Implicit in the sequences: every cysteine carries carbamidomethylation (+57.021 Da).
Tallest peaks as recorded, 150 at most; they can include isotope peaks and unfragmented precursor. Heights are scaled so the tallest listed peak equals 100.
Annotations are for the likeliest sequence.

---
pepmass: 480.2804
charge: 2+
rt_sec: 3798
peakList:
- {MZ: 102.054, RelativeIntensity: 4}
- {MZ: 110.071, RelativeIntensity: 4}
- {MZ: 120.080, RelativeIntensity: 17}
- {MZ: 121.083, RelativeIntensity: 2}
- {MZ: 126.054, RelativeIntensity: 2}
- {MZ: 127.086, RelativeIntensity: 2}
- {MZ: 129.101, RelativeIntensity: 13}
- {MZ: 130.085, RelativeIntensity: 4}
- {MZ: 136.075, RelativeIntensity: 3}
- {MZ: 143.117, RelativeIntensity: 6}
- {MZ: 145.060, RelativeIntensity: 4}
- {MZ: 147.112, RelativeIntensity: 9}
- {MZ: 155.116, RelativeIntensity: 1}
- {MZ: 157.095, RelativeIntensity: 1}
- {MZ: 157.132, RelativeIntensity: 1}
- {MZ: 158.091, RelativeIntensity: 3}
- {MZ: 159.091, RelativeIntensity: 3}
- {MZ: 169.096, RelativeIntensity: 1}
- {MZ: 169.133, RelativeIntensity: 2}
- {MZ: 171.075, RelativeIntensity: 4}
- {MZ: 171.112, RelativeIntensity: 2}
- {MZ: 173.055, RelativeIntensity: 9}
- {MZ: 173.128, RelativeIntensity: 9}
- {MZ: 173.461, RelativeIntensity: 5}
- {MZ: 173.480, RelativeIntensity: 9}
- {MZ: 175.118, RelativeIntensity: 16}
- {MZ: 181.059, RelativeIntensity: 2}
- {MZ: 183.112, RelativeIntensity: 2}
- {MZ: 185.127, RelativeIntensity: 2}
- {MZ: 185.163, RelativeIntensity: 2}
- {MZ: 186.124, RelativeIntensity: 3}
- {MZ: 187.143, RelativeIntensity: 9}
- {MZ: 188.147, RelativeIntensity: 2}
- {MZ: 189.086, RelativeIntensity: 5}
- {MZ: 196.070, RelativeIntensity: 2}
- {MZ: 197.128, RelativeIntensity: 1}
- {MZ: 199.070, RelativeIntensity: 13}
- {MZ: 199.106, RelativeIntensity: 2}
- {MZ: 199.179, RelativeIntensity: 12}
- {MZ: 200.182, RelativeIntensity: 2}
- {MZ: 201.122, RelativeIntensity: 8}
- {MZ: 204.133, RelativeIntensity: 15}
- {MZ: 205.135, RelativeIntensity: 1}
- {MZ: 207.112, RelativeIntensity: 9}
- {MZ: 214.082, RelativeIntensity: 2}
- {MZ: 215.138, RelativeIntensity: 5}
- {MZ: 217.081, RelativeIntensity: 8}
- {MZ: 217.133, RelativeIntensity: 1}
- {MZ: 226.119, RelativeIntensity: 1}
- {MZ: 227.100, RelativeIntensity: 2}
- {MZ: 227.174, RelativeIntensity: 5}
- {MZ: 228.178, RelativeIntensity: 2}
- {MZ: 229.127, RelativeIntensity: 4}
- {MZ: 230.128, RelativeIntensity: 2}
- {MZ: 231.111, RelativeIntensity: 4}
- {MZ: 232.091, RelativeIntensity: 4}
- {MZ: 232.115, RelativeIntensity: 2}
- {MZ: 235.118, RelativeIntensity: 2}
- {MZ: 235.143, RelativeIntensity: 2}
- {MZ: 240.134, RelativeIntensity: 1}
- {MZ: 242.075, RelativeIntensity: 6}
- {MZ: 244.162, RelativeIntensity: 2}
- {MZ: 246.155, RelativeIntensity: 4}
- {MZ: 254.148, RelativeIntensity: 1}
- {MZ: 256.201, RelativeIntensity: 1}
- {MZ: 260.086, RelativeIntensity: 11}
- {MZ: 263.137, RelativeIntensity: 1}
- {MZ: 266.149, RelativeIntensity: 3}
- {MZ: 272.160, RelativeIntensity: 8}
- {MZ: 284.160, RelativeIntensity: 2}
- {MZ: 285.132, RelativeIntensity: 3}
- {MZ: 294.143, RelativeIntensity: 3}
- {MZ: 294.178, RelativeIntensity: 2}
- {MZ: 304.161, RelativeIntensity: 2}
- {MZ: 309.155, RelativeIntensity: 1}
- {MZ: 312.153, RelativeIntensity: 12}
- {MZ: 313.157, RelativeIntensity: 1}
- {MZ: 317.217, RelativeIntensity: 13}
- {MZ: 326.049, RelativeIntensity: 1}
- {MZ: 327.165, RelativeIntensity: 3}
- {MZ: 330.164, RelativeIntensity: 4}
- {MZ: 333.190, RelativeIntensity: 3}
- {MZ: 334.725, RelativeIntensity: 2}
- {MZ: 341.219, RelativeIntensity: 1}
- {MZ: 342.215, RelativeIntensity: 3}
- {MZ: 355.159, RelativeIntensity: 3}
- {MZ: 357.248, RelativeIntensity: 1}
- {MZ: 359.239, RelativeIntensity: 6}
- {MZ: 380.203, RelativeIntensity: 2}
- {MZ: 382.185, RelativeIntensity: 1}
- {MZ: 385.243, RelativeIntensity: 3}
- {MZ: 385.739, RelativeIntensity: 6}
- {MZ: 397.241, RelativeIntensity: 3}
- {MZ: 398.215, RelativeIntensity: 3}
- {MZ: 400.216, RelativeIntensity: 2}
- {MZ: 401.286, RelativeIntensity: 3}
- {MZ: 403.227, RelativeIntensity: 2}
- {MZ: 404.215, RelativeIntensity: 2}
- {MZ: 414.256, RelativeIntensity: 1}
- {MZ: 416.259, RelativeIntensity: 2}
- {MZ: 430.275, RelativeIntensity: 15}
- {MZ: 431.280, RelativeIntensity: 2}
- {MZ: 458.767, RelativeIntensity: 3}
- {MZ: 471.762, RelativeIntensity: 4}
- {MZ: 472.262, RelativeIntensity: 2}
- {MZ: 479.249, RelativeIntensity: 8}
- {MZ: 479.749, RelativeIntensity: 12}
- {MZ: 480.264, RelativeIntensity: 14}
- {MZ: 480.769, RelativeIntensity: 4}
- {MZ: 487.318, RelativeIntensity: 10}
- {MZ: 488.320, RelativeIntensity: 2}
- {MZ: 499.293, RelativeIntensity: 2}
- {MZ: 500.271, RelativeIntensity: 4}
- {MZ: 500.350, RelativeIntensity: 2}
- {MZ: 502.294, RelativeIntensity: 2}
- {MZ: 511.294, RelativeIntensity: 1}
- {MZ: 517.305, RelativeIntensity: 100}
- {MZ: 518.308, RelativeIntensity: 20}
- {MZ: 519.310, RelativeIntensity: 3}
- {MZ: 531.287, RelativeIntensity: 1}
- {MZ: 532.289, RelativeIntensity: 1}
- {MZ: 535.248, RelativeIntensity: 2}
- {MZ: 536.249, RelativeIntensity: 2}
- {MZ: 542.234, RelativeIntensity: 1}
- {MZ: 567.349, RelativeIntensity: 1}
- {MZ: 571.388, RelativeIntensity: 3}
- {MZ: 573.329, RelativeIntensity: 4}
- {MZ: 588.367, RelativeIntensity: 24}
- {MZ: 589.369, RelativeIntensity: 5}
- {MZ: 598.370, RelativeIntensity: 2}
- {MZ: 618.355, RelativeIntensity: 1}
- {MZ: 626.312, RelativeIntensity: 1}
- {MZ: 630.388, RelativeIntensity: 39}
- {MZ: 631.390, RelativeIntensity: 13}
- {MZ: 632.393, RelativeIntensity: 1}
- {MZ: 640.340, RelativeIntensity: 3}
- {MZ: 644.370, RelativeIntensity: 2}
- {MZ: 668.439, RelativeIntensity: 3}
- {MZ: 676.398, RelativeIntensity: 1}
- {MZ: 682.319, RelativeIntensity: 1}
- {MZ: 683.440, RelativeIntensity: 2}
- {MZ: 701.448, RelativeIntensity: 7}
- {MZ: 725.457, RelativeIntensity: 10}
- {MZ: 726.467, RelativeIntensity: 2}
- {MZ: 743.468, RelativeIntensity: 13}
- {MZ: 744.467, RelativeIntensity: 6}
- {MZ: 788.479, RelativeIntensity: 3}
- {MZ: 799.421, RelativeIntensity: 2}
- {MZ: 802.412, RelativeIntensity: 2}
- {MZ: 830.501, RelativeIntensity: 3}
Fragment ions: 517.305 [y5] | 630.388 [y6] | 518.308 [y5 isotope] | 175.118 [y1] | 430.275 [y4] | 743.468 [y7] | 199.070 [b2-H2O] | 631.390 [y6 isotope] | 312.153 [b3-H2O] | 199.179 [internal-LI-CO] | 725.457 [y7-H2O] | 173.128 [internal-SL-CO] | 272.160 [internal-ISA] | 201.122 [internal-SL] | 217.081 [b2] | 359.239 [y3] | 744.467 [y7 isotope] | 189.086 [a2] | 227.174 [internal-LI] | 330.164 [b3] | 246.155 [y2] | 229.127 [y2-NH3] | 102.054 [a1] | 471.762 [p-NH3++] | 830.501 [y8] | 342.215 [y3-NH3] | 385.243 [internal-LISA] | 519.310 [y5 2nd isotope] | 158.091 [y1-NH3] | 499.293 [y5-H2O] | 726.467 [y7-H2O isotope] | 185.127 [internal-AL] | 431.280 [y4 isotope] | 183.112 [internal-SL-H2O] | 200.182 [internal-LI-CO isotope] | 228.178 [internal-LI isotope] | 472.262 [p-NH3++ isotope] | 632.393 [y6 2nd isotope] | 254.148 [internal-ISA-H2O] | 313.157 [b3-H2O isotope] | 157.132 [internal-AL-CO]
Top candidate: ESLISALAR (99%)
Modifications: none; Calculated mass: 958.5447 Da; Cleavages seen: 8 of 8; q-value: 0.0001; Protein match: Collagen alpha-3(VI) chain-like protein (ROHU_018803, A0A498NB91); Protein positions: 293-301; Protein's organism: Labeo rohita
Likely co-fragmented peptide: DGSLTGILGK (2+, m/z 480.77): 147.112 [y1] | 173.055 [b2] | 204.133 [y2] | 260.086 [b3] | 317.217 [y3] | 487.318 [y5] | 588.367 [y6] | 701.448 [y7] | 788.479 [y8]

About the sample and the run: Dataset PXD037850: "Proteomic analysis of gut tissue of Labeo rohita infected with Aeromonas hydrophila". The sample derives from Labeo rohita. The sample: material: intestine tissue; treatment: vehicle (PBS injection); time: 48 hours post infection. Proteins were cut into peptides with trypsin. Precursors were fragmented using HCD; instrument: Orbitrap Fusion.